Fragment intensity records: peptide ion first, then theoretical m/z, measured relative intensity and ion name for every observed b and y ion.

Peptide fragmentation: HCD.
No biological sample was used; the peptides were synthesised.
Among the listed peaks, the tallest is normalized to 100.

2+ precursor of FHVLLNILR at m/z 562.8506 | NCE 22
175.119 8 y_1
285.135 93 b_2
288.203 2 y_2
384.203 49 b_3
489.316 34 y_8 2+
497.287 14 b_4
515.330 14 y_4
610.371 8 b_5
628.414 23 y_5
724.414 1 b_6
741.498 60 y_6
837.498 2 b_7
840.567 100 y_7
950.582 4 b_8

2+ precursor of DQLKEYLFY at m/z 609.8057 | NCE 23
182.081 67 y_1
244.093 18 b_2
329.150 59 y_2
357.177 5 b_3
389.193 1 b_6 2+
442.234 2 y_3
445.735 9 b_7 2+
485.272 1 b_4
519.269 14 b_8 2+
614.314 3 b_5
777.378 15 b_6
862.435 13 y_6
890.462 100 b_7
975.519 18 y_7
1037.530 64 b_8

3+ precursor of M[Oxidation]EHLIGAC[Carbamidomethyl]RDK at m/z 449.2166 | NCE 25
147.113 10 y_1
277.085 12 b_2
289.639 5 y_4 2+
325.158 10 y_5 2+
349.171 5 b_6 2+
353.669 32 y_6 2+
410.211 25 y_7 2+
414.144 15 b_3
418.241 5 y_3
466.753 32 y_8 2+
527.228 27 b_4
535.282 100 y_9 2+
578.271 25 y_4
599.803 20 y_10 2+
600.268 37 b_10 2+
640.312 7 b_5
649.309 8 y_5
697.334 10 b_6
706.330 56 y_6
819.414 14 y_7
932.498 3 y_8

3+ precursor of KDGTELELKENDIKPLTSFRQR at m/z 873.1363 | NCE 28
175.119 33 y_1
502.785 33 y_8 2+
623.375 100 y_10 2+
737.910 33 y_12 2+
802.431 67 y_13 2+
866.479 67 y_14 2+
923.021 100 y_15 2+
987.542 100 y_16 2+
1004.564 33 y_8
1044.084 33 y_17 2+
1108.605 33 y_18 2+
1187.640 67 y_20 2+
1245.153 67 y_21 2+

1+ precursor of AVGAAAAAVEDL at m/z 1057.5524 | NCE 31
132.102 3 y_1
171.113 6 b_2
228.134 9 b_3
247.129 3 y_2
299.171 18 b_4
370.208 36 b_5
376.171 5 y_3
441.246 68 b_6
475.240 3 y_4
512.283 100 b_7
546.277 1 y_5
583.320 66 b_8
617.314 2 y_6
682.388 10 b_9
688.351 2 y_7
811.431 2 b_10
926.458 2 b_11

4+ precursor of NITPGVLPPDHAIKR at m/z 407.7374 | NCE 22
175.119 2 y_1
228.134 4 b_2
311.847 14 y_8 3+
312.701 2 y_5 2+
329.182 4 b_3
349.542 2 y_9 3+
418.741 16 y_7 2+
433.923 5 y_12 3+
467.267 100 y_8 2+
467.605 8 y_13 3+
483.256 5 b_5
523.809 8 y_9 2+
582.325 21 b_6
601.854 1 y_11 2+
624.394 2 y_5
695.409 2 b_7
836.474 3 y_7

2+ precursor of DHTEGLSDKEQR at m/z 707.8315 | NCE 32
175.119 7 y_1
253.093 100 b_2
303.178 22 y_2
354.141 20 b_3
432.220 3 y_3
483.183 10 b_4
540.205 6 b_5
560.315 24 y_4
581.789 13 y_10 2+
650.318 35 y_11 2+
653.289 7 b_6
675.342 8 y_5
762.374 21 y_6
855.348 6 b_8
875.458 7 y_7
932.480 38 y_8
983.443 3 b_9
1061.522 36 y_9
1112.485 3 b_10
1162.570 55 y_10

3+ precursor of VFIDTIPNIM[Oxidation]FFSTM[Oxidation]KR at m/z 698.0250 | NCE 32
175.119 9 y_1
247.144 52 b_2
303.214 2 y_2
360.228 3 b_3
450.249 2 y_3
475.255 2 b_4
540.254 2 y_8 2+
551.297 3 y_4
576.303 3 b_5
596.796 5 y_9 2+
638.329 14 y_5
653.818 4 y_10 2+
689.387 2 b_6
702.344 100 y_11 2+
758.886 7 y_12 2+
785.397 9 y_6
809.410 4 y_13 2+
866.923 8 y_14 2+
923.466 7 y_15 2+
932.466 9 y_7
1079.501 7 y_8
1192.585 3 y_9
1306.628 2 y_10
1403.681 16 y_11

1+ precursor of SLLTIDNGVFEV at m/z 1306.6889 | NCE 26
314.207 16 b_3
394.197 23 y_3
415.255 32 b_4
528.339 21 b_5
643.366 27 b_6
664.330 36 y_6
757.409 21 b_7
779.357 52 y_7
814.430 58 b_8
892.441 17 y_8
913.499 100 b_9
993.489 16 y_9
1060.567 35 b_10
1189.610 32 b_11

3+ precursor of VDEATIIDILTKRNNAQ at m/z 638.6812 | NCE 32
215.103 100 b_2
344.145 36 b_3
365.701 2 y_6 2+
416.225 5 y_7 2+
472.767 8 y_8 2+
516.230 3 b_5
529.309 21 y_9 2+
586.823 28 y_10 2+
602.300 21 y_5
629.314 1 b_6
643.365 64 y_11 2+
699.907 46 y_12 2+
730.395 13 y_6
750.431 73 y_13 2+
785.949 50 y_14 2+
831.443 40 y_7
850.471 56 y_15 2+
907.984 56 y_16 2+
944.527 22 y_8
1057.611 8 y_9
1172.638 18 y_10
1285.722 11 y_11
1398.806 2 y_12

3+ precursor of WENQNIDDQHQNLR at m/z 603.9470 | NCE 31
175.119 24 y_1
288.203 10 y_2
316.129 39 b_2
334.185 23 y_5 2+
398.215 12 y_6 2+
402.246 33 y_3
430.172 10 b_3
455.728 29 y_7 2+
513.242 34 y_8 2+
530.305 55 y_4
558.231 3 b_4
569.784 34 y_9 2+
626.805 51 y_10 2+
667.363 41 y_5
690.834 17 y_11 2+
747.856 100 y_12 2+
795.422 29 y_6
812.377 55 y_13 2+
818.361 6 b_13 2+
910.449 24 y_7
1025.476 64 y_8
1138.560 18 y_9
1252.603 18 y_10

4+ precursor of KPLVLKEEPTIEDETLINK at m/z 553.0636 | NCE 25
131.081 6 y_2 2+
147.113 12 y_1
226.155 4 b_2
244.166 6 y_4 2+
261.156 34 y_2
294.689 13 y_5 2+
339.239 4 b_3
374.240 57 y_3
379.229 3 b_10 3+
416.724 4 y_7 2+
438.307 10 b_4
469.289 14 b_8 2+
481.245 4 y_8 2+
487.324 49 y_4
517.816 4 b_9 2+
537.787 3 y_9 2+
541.294 3 b_14 3+
551.392 13 b_5
568.340 100 b_10 2+
574.977 8 b_15 3+
588.372 61 y_5
624.882 90 b_11 2+
679.487 2 b_6
689.403 33 b_12 2+
717.414 18 y_6
746.917 63 b_13 2+
808.529 2 b_7
811.438 35 b_14 2+
832.441 49 y_7
861.962 28 b_15 2+
918.504 5 b_16 2+
937.572 5 b_8
961.484 25 y_8